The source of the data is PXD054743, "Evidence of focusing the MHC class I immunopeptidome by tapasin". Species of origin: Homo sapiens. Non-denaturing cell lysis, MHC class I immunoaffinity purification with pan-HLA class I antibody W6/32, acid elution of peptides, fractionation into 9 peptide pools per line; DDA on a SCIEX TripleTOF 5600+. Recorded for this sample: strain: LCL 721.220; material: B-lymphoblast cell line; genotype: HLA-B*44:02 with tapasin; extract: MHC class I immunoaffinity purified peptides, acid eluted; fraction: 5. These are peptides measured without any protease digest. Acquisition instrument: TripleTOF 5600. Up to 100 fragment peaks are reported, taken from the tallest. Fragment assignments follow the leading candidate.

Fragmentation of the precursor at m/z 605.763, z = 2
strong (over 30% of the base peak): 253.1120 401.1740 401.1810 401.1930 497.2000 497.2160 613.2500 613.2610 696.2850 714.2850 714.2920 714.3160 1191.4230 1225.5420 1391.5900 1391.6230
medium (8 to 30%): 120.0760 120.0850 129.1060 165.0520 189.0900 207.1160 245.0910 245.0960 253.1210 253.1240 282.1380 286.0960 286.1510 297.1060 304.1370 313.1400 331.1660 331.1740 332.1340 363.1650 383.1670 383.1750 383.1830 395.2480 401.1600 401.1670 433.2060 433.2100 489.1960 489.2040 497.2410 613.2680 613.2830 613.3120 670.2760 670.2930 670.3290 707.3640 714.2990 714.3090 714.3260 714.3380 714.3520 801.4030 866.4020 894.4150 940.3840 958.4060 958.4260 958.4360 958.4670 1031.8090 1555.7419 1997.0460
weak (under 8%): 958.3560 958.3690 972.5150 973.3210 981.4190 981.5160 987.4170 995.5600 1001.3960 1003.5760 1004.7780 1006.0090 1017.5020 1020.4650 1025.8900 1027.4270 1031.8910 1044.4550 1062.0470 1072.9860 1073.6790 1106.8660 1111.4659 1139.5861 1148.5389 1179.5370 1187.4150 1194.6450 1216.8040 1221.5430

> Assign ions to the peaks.
253.12  y2
497.20  y4
286.15  b2
401.18  b3
613.26  b5
714.31  b6
958.41  b8
433.21  y4-CH4SO
383.17  b3-H2O
696.29  b6-H2O
940.38  b8-H2O
1027.43  b9-H2O

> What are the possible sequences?
REDPDTPM[+15.9949]SF
Reliability: 0.95
Other contenders: none close